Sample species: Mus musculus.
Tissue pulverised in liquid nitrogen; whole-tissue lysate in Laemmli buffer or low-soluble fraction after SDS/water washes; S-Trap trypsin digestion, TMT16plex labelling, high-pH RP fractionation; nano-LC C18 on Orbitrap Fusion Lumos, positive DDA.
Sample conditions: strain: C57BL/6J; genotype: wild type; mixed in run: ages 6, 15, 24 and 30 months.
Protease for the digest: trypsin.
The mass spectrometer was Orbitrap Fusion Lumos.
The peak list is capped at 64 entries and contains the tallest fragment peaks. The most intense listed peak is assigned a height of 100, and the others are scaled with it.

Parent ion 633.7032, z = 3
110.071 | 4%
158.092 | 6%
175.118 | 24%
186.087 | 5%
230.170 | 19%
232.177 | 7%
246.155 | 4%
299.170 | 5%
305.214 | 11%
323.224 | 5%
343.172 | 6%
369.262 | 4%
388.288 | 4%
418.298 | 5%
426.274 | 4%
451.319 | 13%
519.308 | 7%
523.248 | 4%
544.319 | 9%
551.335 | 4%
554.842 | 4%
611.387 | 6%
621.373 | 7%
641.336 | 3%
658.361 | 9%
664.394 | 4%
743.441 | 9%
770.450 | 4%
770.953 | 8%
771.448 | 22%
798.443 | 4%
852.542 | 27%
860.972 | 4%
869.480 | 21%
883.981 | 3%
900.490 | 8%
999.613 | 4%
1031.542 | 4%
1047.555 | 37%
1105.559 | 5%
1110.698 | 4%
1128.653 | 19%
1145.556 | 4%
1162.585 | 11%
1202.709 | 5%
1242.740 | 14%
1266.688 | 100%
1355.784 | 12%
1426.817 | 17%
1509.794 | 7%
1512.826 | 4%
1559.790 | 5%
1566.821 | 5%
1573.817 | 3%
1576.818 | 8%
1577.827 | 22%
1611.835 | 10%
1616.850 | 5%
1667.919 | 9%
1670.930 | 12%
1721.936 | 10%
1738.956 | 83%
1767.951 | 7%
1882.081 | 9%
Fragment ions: y1-17 at 158.09, y1 at 175.12, y2 at 246.16, internal LNA at 299.17, tag ion at 305.21, y3-17 at 343.17, b1^2+ at 369.26, y5 at 544.32, b5^2+ at 621.37, y6-17 at 641.34, y6 at 658.36, b8^2+ at 770.45, y7 at 771.45, b2 at 852.54, y8 at 900.49, b3 at 999.61, y9 at 1047.56, b4 at 1128.65, y10-17 at 1145.56, y10 at 1162.59, b6 at 1355.78, b7 at 1426.82
Potential peptides:
* (+304.21)-K(+304.21)DFELNALNAR (prob. 99%)
PTMs: a TMTpro tag on the N-terminus and a TMTpro tag on K1; Explained intensity: 35%; Backbone bonds with an ion: 10 of 10; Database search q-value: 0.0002; Organism: Mus musculus; Residues the ladder does not order: none